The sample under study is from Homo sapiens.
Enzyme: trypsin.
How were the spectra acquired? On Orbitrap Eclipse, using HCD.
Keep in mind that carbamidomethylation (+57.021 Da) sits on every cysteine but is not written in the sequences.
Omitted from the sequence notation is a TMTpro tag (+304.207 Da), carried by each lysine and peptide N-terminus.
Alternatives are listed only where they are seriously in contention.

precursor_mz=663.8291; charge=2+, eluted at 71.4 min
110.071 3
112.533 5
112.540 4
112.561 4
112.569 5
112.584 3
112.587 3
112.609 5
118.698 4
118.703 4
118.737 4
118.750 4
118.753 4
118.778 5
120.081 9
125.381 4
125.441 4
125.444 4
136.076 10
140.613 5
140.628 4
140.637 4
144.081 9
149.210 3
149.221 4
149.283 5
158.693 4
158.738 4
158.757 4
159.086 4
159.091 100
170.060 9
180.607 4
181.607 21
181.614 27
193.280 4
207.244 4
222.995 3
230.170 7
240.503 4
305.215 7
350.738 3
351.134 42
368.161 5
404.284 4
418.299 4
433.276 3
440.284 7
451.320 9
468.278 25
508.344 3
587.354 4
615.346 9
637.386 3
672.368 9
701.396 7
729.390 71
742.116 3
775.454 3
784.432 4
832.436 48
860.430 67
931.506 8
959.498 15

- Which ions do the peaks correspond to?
  368.161 y2 +WY | 468.278 b1 +Y | 615.346 b2 +F | 672.368 b3 +G | 729.390 b4 +G | 860.430 b5 +M | 959.498 b6 +V | 440.284 a1 | 587.354 a2 | 701.396 a4 | 832.436 a5 | 931.506 a6 | 120.081 Imm-F | 136.076 Imm-Y | 159.091 Imm-W | 305.215 cleaved tag

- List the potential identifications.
  YFGGMVWY 0.95

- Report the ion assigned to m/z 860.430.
  The ion b5 accounts for m/z 860.430: the first 5 residues (YFGGM), charge 1+.

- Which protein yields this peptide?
  Small ribosomal subunit protein mS22 (MRPS22, P82650), residues 267 to 274.

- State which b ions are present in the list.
  b1, b2, b3, b4, b5 and b6.